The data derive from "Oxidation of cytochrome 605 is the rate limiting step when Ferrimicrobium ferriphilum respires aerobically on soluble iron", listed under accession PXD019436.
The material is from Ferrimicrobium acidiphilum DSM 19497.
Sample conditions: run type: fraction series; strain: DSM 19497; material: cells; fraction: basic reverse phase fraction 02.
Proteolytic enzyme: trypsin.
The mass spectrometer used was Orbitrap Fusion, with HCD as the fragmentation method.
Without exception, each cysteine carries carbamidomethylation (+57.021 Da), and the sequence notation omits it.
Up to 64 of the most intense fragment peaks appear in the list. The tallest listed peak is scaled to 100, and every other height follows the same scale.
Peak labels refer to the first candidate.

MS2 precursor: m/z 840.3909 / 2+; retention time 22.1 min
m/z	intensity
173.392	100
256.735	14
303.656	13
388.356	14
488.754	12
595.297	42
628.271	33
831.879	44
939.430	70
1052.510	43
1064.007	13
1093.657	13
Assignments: 595.297 y5+, 939.430 y9+, 1052.510 y10+, 628.271 b5+, 831.879 parent-NH3++
Proposed sequence: (ac)-TQNNQIGDTAPHGER (60%); another sequence or form (40%)
Precursor neutral mass: 1678.767 Da